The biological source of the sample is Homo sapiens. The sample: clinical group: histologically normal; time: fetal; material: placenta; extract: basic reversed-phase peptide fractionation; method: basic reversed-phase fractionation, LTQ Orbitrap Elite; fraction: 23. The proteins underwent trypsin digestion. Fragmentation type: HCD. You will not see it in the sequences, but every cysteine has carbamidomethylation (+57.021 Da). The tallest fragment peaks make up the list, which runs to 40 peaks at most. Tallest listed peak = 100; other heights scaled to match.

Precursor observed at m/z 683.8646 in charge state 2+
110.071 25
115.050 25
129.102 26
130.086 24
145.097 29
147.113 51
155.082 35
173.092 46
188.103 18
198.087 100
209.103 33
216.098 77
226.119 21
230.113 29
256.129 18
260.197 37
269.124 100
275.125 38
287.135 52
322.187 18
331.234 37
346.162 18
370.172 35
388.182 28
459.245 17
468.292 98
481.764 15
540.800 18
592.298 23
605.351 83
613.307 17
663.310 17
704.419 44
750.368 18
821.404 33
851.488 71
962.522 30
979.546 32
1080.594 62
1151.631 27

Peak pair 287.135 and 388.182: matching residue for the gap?
The distance between the peaks is 101.047, which fits the residue mass of threonine (T), 101.048.

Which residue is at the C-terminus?
K = lysine.

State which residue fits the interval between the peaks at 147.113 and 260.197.
gap=113.084; residue=leucine or isoleucine (L/I); residue mass=113.084

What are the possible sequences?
{"[+43.0058]-ATATQFVHHALK": "secure, 99%"}

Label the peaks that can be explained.
110.071 -> imm(H), 115.050 -> b1, 129.102 -> y1-H2O, 130.086 -> y1-NH3, 145.097 -> int(TA-CO), 147.113 -> y1, 155.082 -> int(TA-H2O), 173.092 -> int(TA), 188.103 -> a2, 198.087 -> b2-H2O, 209.103 -> int(HA), 216.098 -> b2, 230.113 -> int(TQ), 260.197 -> y2, 269.124 -> b3-H2O, 275.125 -> int(HH), 287.135 -> b3, 322.187 -> int(HAL), 331.234 -> y3, 346.162 -> int(HHA), 370.172 -> b4-H2O, 388.182 -> b4, 459.245 -> int(HHAL), 468.292 -> y4, 481.764 -> y8-NH3++, 540.800 -> y9++, 605.351 -> y5, 663.310 -> b6, 704.419 -> y6, 851.488 -> y7, 962.522 -> y8-NH3, 979.546 -> y8, 1080.594 -> y9, 1151.631 -> y10

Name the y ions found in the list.
y1, y2, y3, y4, y5, y6, y7, y8, y9 and y10.

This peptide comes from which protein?
Ras GTPase-activating protein 1 (RASA1, P20936), residues 804 to 815.

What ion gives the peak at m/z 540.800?
The identity of the m/z 540.800 peak is y9++: the last 9 residues (TQFVHHALK), charge 2+.

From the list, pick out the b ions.
b1, b2, b3, b4 and b6.